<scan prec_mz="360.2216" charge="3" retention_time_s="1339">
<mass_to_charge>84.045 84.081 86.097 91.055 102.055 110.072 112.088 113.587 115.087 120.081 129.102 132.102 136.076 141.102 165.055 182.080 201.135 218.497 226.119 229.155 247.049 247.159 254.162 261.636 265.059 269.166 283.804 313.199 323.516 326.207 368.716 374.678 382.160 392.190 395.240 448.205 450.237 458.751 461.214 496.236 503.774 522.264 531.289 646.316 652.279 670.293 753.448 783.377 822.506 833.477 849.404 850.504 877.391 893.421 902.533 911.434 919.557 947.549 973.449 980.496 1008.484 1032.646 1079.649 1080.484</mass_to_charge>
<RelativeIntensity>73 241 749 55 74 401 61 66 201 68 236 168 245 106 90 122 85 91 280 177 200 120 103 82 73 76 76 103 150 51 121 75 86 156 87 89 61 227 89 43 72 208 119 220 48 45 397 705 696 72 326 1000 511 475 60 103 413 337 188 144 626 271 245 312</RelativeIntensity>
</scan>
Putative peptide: RPSKRQPPL
Reliability: high, 99%
Alternative assignments: none close
PTMs: none | Elemental formula: C47H83N17O12 | Intensity explained: 36% | Bond coverage: 5 of 8 | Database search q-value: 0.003 | From protein: Pecanex-like protein 3 (PCNX3, Q9H6A9) | Protein positions: 390-398 | Taxon: Homo sapiens | Precursor neutral mass: 1077.643 Da
Interpreted peaks:
850.504: b7
86.097: Imm-L/I
822.506: a7
919.557: a8
753.448: b6
947.549: b8
84.081: Imm-K-17
229.155: y2
132.102: y1
368.716: b6-17^2+
254.162: b2
313.199: b5^2+
84.045: Imm-Q-17
833.477: b7-17
112.088: Imm-R-17
326.207: y3

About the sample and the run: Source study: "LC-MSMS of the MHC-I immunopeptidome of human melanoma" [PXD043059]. Source organism: Homo sapiens. Experimental condition: extract: MHC class I immunoprecipitated peptides. The experiment did not involve protease digestion of the sample. Instrument: orbitrap.